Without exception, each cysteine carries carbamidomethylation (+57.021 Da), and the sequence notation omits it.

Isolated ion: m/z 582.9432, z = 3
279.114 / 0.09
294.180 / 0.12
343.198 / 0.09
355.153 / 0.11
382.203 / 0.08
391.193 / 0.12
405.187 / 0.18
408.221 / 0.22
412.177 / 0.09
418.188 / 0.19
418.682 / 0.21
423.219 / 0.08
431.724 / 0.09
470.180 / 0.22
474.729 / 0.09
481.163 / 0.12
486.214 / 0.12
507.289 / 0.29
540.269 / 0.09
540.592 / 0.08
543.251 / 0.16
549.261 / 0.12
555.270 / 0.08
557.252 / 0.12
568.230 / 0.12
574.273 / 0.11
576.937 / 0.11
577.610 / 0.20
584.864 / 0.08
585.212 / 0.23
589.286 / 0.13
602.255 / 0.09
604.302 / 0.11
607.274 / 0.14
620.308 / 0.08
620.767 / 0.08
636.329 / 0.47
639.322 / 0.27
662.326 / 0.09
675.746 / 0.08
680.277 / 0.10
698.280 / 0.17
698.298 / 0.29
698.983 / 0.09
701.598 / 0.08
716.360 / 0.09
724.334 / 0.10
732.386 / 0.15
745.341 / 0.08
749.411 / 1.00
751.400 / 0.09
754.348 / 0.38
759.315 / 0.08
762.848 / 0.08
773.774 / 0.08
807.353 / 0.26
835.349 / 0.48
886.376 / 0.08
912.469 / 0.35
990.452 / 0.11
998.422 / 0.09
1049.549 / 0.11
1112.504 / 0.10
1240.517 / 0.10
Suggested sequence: (-18.01)-EKDDIDHYLEVNFK
Certainty: 0.70
Lower-ranked matches: none
What each peak is:
y6	749.411
b7	835.349
y5	636.329
y12++	754.348
y7	912.469
y4	507.289
b6	698.298
y10++	639.322
a7	807.353
y3	408.221
b4	470.180
b7++	418.188
int(HYLE)	543.251
y6-NH3	732.386
y3-NH3	391.193
y2	294.180
y8	1049.549
b3	355.153
prec-H2O+++	576.937
y9-NH3++	574.273
b6-H2O	680.277
b10	1240.517
b8	998.422
b10++	620.767
y12-H2O++	745.341

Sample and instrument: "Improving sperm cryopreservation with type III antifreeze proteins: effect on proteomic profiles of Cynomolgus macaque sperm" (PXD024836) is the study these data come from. The peptides come from proteins digested with trypsin. What were the spectra measured on? timsTOF Pro.